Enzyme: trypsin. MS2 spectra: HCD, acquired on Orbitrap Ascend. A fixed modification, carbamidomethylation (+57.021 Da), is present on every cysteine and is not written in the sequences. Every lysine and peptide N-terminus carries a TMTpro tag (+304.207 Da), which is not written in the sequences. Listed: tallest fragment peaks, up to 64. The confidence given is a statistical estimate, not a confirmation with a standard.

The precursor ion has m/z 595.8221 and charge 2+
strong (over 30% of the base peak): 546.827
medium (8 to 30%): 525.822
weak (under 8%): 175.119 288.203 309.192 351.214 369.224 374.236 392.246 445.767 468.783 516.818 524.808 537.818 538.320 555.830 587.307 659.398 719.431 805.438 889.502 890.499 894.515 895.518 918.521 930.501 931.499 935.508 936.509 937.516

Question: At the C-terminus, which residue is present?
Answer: Arginine, R.

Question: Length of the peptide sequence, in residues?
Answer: It has 7 residues.

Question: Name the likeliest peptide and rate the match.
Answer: S[+79.9663]PPRPPR
Conf.: probable, 95%
Competing matches: none

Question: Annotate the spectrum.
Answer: y1 at 175.119, y3-H2O at 351.214, y3 at 369.224, p-H3PO4++ at 546.827, p-NH3++ at 587.307, y6 at 719.431

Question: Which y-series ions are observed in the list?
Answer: y1, y3 and y6.

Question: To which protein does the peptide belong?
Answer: Cyclin-dependent kinase 11A (CDK11A, Q9UQ88), residues 222 to 228 (other genes whose proteins hold it: 2).

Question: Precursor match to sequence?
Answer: A theoretical m/z of 595.8220 puts the error at +0.3 ppm.

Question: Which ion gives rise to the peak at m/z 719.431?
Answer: m/z 719.431: y6, the last 6 residues (PPRPPR), charge 1+.